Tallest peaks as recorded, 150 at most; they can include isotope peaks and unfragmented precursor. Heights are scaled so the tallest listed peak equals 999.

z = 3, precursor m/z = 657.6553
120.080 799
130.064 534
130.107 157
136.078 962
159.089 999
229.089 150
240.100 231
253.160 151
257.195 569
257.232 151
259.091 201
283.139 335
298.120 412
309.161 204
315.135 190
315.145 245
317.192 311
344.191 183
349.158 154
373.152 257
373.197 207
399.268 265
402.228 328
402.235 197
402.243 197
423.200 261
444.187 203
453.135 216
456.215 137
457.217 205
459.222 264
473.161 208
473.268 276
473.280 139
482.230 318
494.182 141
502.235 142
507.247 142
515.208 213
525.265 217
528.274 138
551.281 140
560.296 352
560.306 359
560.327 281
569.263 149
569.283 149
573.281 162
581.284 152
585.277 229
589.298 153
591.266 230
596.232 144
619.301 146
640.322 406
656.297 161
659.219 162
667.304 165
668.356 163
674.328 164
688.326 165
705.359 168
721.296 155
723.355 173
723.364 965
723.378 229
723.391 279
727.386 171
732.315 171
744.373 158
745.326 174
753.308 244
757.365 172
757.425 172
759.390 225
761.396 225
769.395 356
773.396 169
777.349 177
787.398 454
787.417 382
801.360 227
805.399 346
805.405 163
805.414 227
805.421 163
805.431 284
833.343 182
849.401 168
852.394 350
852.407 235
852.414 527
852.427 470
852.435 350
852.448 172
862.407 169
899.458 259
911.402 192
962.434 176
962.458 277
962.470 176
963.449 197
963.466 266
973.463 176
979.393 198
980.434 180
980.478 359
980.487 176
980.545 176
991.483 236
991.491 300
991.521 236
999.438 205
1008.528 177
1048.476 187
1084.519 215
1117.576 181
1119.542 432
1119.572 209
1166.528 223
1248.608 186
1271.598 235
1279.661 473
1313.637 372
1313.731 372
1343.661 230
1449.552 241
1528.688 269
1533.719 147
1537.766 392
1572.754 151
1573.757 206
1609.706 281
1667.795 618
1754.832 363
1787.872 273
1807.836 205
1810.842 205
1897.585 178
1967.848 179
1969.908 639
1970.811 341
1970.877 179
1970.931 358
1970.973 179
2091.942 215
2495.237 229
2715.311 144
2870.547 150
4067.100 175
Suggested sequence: EDKTIAFWQEYSAKGPT (prob. 0.99)
Molecular formula: C90H131N21O29
Monoisotopic mass: 1969.9422 Da
Species: Homo sapiens
Precursor neutral mass: 1969.944 Da
Order taken from the database: E1-A6, P16-T17
Explained peaks: {"159.089": "Imm-W", "723.364": "y7", "136.078": "Imm-Y", "120.080": "Imm-F", "787.398": "b7-18", "1119.542": "b9", "640.322": "b6-18", "1313.637": "y11", "1754.832": "b15", "560.306": "y6", "980.478": "y9", "560.296": "b9^2+", "482.230": "y9-17^2+", "991.491": "b8", "962.458": "y9-18", "473.268": "y5", "963.466": "y9-18 M+1", "852.407": "y8", "591.266": "internal FWQE", "805.414": "b7", "1166.528": "y10", "444.187": "internal WQE", "402.235": "y4", "963.449": "y9-17", "1248.608": "b10", "344.191": "internal SAKG", "1970.973": "parent", "973.463": "b8-18", "705.359": "y7-18", "849.401": "b14^2+", "569.283": "b5-18", "551.281": "b9-18^2+", "456.215": "b4-18"}

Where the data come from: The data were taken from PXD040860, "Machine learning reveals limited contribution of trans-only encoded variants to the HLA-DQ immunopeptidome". organism=Homo sapiens. Sample details: run type: fraction series; strain: IHW09061; material: HLA-homozygous B lymphoblastoid cells; medium: RPMI with 15% fetal bovine serum and sodium pyruvate; extract: HLA-DQ-bound peptides (SPVL3 antibody affinity eluate); fraction: RP-HPLC fraction 22. The peptides went into the measurement without being digested by a protease. Acquisition instrument: TripleTOF 5600.